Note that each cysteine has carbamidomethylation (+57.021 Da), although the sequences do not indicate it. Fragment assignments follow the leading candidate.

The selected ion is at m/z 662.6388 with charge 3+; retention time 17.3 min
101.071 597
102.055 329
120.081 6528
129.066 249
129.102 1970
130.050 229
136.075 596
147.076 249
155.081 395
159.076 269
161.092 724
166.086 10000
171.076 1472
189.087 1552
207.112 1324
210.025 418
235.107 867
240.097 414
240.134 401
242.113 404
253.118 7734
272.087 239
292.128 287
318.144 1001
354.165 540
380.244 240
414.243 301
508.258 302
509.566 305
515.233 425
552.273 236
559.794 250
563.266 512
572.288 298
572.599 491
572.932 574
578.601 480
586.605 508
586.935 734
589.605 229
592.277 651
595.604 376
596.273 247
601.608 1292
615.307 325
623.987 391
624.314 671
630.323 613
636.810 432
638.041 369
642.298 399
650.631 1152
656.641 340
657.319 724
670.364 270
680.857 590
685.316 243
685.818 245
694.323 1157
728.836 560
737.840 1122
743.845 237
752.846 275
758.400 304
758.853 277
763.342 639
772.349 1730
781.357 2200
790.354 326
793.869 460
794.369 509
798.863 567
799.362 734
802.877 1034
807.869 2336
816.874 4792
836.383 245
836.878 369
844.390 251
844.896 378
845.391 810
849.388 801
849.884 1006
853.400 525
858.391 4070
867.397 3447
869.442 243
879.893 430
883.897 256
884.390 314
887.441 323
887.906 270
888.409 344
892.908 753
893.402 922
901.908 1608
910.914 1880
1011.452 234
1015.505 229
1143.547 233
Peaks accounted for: 166.086 y1, 253.118 y2, 354.165 y3, 414.243 b3, 630.323 b5, 1015.505 b8, 508.258 b8^2, 572.288 b9^2, 636.810 b10^2, 694.323 b11^2, 737.840 b12^2, 781.357 b13^2, 816.874 b14^2, 867.397 b15^2, 910.914 b16^2, 235.107 y2-18, 240.134 b2-18, 869.442 b7-18, 685.316 b11-18^2, 728.836 b12-18^2, 772.349 b13-18^2, 807.869 b14-18^2, 858.391 b15-18^2, 901.908 b16-18^2, 102.055 a1, 656.641 precursor-18^3, 159.076 SA internal, 161.092 TS-28 internal, 171.076 TS-18 internal, 189.087 TS internal, 101.071 immonium Q, 120.081 immonium F, 685.818 b11-18^2 isotope
Sequence: EKRESKEQQEDSSATSF
Confidence: 99%
Formula: C80H128N24O35
Theoretical neutral mass: 1984.8974 Da
Precursor mass error: -1.4 ppm
Backbone bonds with an ion: 11 of 16
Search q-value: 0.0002
Protein: IQ motif and SEC7 domain-containing protein 2 (IQSEC2, Q5JU85)
Location: 497-513
Taxon: Homo sapiens
Order taken from the database: E1-R3, E4-S5, K6-Q8

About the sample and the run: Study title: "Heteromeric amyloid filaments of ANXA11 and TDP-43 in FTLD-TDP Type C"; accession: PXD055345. Taxonomy: Homo sapiens. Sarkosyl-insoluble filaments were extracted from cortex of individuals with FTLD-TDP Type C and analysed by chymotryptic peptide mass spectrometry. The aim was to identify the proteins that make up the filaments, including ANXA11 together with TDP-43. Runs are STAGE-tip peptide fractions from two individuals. Conditions of this sample: material: prefrontal cortex, sarkosyl-insoluble filament extract; clinical group: FTLD-TDP type C; extract: sarkosyl-insoluble, chymotrypsin digest; fraction: 1. Protein cleavage by chymotrypsin. Measured on Q Exactive Plus (HCD).